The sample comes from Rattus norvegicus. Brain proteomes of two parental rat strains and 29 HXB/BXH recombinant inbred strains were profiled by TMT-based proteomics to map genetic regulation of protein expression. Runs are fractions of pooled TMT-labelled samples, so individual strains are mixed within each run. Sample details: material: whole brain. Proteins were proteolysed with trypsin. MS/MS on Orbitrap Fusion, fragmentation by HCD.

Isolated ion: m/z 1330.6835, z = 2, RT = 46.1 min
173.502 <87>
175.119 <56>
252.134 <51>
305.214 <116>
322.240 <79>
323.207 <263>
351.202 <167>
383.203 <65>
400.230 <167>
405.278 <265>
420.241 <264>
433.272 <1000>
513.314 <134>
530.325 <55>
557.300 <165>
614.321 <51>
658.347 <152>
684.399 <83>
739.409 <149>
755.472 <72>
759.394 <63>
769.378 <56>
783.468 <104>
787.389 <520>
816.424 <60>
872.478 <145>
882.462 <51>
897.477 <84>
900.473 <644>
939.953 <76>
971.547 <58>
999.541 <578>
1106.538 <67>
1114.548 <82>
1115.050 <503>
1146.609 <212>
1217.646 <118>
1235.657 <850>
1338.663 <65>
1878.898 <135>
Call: (tmtpro)-QPPGVPNGPSSPTNESAPELPQR (confidence 99%)
Modified residues: a TMTpro tag on the N-terminus
Precursor mass error: -0.1 ppm
Intensity explained: 34%
Cleavages seen: 10 of 22
Observed mass: 2659.352 Da
Peak assignments: [(175.119, "y1"), (252.134, "int. PPG"), (305.214, "whole tag"), (351.202, "int. PPGV"), (383.203, "y3-NH3"), (400.230, "y3"), (405.278, "a1"), (433.272, "b1"), (513.314, "y4"), (530.325, "b2"), (684.399, "b4"), (739.409, "y6"), (755.472, "a5"), (783.468, "b5"), (897.477, "y8"), (1114.548, "y22^2"), (1338.663, "y12")]